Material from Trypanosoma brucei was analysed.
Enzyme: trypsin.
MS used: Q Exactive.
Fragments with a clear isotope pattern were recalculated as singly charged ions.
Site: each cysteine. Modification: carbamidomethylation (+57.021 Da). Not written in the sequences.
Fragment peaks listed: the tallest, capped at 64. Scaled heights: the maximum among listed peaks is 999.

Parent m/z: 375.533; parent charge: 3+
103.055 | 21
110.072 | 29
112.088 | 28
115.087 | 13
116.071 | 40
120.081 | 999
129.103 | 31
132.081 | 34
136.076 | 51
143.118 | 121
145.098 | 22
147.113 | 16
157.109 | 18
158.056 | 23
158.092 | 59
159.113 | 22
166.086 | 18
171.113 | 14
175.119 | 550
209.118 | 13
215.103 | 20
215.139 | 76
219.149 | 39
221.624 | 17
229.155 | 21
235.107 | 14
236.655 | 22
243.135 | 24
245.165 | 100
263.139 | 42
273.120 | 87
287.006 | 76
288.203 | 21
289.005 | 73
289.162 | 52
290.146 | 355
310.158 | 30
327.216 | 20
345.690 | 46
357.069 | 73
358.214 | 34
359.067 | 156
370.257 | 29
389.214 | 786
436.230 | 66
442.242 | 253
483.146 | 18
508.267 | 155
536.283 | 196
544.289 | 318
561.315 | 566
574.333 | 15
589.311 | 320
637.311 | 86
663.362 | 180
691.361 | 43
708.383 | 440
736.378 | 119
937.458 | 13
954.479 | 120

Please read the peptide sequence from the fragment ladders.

The precursor at m/z 375.533 with charge 3+ has a neutral mass of 1123.577 Da.

y-ion ladder, read starting at the C-terminus, from H2O plus a proton (19.018):
y1 175.119: +156.101 = R
y2 290.146: +115.027 = D
y3 389.214: +99.068 = V
y4 536.283: +147.069 = F
y? 954.479: +418.196 = a gap, not read here
Taking the last y ion from MH+ leaves 170.11 = a gap that may be A + V, or G + L/I (this step gives no order)

We read the b series from the N-terminus, starting from a proton (1.007):
b2 171.113: +170.106 = a gap that may be A + V, or G + L/I (this step gives no order)
b3 327.216: +156.103 = R
b4 442.242: +115.026 = D
b5 589.311: +147.069 = F
b6 736.378: +147.067 = F
Remaining mass between the last b ion and MH+ - H2O: 370.20 = a gap, not read here

From these steps alone: {170.106}RDFFVDR.

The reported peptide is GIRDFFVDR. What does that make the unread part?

Gap 170.106 -> GI (170.106)
Whole peptide: calculated 1123.577 Da, measured 1123.577.

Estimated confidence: 99%
Assignments: 120.081 F immonium, 389.214 y3+, 561.315 a5+, 175.119 y1+, 708.383 a6+, 290.146 y2+, 589.311 b5+, 442.242 b4+, 536.283 y4+, 143.118 a2+, 954.479 y7+, 736.378 b6+, 273.120 y2-NH3+, 158.092 y1-NH3+, 112.088 R-NH3 immonium, 215.103 int. VD, 327.216 b3+, 157.109 y1-H2O+, 221.624 b4++, 171.113 b2+, 937.458 y7-NH3+